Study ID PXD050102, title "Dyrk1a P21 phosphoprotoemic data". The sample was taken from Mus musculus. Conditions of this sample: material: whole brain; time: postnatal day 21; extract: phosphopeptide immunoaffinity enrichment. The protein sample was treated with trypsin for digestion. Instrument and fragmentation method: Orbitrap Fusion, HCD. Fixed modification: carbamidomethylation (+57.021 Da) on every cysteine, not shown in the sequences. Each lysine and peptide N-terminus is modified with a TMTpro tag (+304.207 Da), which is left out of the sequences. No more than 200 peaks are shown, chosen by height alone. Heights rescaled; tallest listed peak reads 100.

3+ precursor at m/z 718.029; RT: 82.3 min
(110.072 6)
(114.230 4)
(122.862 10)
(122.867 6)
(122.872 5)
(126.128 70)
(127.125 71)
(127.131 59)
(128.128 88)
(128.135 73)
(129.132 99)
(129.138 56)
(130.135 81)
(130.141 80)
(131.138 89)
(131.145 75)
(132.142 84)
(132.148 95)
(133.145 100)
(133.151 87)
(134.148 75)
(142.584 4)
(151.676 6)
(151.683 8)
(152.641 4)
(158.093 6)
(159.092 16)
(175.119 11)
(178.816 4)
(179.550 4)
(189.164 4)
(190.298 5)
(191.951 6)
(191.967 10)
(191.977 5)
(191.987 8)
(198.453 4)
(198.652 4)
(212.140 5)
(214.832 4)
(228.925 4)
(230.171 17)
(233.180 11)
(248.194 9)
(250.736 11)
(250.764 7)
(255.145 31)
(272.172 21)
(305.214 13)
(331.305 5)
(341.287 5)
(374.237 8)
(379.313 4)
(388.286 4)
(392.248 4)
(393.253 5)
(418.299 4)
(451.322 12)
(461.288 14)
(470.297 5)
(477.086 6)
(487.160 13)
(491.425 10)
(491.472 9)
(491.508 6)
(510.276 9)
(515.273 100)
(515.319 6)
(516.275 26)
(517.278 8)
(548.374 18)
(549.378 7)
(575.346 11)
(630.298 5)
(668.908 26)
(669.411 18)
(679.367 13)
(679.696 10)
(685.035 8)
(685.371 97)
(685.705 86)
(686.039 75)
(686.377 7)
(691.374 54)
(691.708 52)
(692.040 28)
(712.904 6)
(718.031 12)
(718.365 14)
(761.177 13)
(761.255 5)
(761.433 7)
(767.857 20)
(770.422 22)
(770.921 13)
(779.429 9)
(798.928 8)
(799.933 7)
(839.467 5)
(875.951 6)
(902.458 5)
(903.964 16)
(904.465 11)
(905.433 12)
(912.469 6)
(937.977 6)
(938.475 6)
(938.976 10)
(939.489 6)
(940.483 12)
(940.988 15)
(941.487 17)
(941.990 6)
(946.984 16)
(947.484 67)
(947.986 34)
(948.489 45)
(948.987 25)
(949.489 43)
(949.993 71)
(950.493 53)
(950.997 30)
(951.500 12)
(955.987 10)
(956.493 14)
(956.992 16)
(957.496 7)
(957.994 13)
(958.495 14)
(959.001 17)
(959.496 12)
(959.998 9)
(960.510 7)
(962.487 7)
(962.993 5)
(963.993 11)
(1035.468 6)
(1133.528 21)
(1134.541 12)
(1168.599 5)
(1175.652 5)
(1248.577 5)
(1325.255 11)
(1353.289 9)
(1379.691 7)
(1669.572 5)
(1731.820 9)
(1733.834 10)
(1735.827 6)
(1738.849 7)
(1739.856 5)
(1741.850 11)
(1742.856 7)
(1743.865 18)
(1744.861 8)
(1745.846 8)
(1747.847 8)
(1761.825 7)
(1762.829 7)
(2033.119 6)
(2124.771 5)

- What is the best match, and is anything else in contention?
  - S[Phospho]KDVEFQDGWPR | 0.99

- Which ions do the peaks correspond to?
  133.15 reporter ion, 515.27 y4, 129.13 reporter ion, 685.37 parent-H3PO4 3+, 132.15 reporter ion, 131.14 reporter ion, 128.13 reporter ion, 133.15 reporter ion, 685.71 parent-H3PO4 3+ M+1, 132.14 reporter ion, 130.14 reporter ion, 130.14 reporter ion, 131.15 reporter ion, 134.15 reporter ion, 686.04 parent-H3PO4 3+ M+2, 128.14 reporter ion, 127.13 reporter ion, 126.13 reporter ion, 127.13 reporter ion, 129.14 reporter ion, 255.15 y2-NH3, 516.28 y4 M+1, 770.42 b8-H3PO4 2+, 1133.53 y9, 272.17 y2, 941.49 b11-H3PO4 2+ M+2, 159.09 immonium W, 940.99 b11-H3PO4 2+ M+1, 461.29 b3-H3PO4 2+, 718.37 parent 3+ M+1, 305.21 cleaved tag, 770.92 b8-H3PO4 2+ M+1, 905.43 y7, 718.03 parent 3+, 1134.54 y9 M+1, 940.48 b11-H3PO4 2+, 575.35 b5-H3PO4 2+, 175.12 y1, 510.28 b3 2+, 798.93 b9-H3PO4 2+, 517.28 y4 M+2, 686.38 parent-H3PO4 3+ M+3, 941.99 b11-H3PO4 2+ M+3, 158.09 y1-NH3, 712.90 b7-H3PO4 2+, 1248.58 y10, 630.30 y5

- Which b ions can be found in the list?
  b3.

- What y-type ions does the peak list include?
  y1, y2, y4, y5, y7, y9 and y10.